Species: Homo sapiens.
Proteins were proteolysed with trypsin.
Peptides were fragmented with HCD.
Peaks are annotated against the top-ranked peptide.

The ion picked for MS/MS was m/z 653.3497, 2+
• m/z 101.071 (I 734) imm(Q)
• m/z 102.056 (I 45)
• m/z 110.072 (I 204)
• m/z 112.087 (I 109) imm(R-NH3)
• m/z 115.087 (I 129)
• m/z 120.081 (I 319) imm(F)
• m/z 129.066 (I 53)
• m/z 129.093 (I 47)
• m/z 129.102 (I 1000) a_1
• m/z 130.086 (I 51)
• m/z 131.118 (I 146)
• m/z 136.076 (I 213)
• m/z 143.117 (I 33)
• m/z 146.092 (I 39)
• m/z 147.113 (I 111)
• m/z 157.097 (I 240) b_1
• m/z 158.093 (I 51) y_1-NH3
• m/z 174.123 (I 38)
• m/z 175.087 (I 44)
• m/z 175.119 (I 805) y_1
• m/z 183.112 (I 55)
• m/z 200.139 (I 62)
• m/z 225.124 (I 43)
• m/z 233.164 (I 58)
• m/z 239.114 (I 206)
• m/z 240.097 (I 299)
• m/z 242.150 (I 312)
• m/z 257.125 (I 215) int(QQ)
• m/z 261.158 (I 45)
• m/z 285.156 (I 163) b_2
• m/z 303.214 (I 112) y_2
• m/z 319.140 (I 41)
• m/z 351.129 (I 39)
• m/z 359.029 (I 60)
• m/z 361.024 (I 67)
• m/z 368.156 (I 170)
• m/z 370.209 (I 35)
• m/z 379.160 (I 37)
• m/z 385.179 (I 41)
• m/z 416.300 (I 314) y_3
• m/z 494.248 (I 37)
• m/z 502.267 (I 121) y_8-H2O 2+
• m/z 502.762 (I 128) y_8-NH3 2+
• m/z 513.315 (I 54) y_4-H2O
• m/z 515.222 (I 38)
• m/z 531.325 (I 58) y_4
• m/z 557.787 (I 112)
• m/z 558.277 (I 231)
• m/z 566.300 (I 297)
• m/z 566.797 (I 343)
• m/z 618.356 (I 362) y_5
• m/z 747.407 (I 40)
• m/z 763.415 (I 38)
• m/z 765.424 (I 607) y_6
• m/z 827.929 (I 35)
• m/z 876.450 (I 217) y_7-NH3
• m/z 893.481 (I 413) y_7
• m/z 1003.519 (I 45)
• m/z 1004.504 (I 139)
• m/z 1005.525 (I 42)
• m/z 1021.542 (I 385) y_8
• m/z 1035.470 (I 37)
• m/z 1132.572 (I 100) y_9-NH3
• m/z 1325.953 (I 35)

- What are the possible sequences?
  (carb)-IQQQFSDLKR
Match confidence: 0.99

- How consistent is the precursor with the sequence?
  Calculation gives m/z 653.3491, hence an error of +0.9 ppm.

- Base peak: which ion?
  mz=129.102; ion=a_1; description=the first residue (I), charge 1+, minus CO